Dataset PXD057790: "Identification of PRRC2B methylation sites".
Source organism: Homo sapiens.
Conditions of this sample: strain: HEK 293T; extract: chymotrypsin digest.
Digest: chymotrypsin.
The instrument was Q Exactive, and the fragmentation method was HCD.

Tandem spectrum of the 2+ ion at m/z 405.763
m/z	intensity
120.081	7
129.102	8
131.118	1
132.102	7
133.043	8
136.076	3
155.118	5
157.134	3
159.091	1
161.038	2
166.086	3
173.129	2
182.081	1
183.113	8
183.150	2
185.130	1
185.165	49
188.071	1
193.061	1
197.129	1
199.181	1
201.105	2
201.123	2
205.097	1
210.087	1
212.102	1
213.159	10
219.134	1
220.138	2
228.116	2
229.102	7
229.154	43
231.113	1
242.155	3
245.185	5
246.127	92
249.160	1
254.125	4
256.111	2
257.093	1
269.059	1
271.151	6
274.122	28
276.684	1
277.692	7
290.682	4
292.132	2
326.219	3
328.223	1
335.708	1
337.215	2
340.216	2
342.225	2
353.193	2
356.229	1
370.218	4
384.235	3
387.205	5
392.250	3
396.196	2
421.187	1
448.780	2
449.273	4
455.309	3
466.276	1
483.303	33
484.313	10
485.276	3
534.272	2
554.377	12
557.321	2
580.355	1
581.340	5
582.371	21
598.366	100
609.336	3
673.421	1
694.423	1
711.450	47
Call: VLNRVPL
Match confidence: 99%
Calculated mass: 809.5123 Da | Share of listed intensity explained: 56% | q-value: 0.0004 | Order not shown by the fragments: N3-R4
Peaks accounted for: 132.102 [y1], 185.165 [a2], 197.129 [VP internal], 213.159 [b2], 229.154 [y2], 242.155 [b4 2+], 271.151 [NR internal], 328.223 [y3], 340.216 [b6 2+], 356.229 [y6 2+], 370.218 [NRV internal], 384.235 [LNR internal], 455.309 [a4], 466.276 [b4-NH3], 483.303 [b4], 554.377 [a5], 581.340 [y5-NH3], 582.371 [b5], 598.366 [y5], 694.423 [y6-NH3], 711.450 [y6]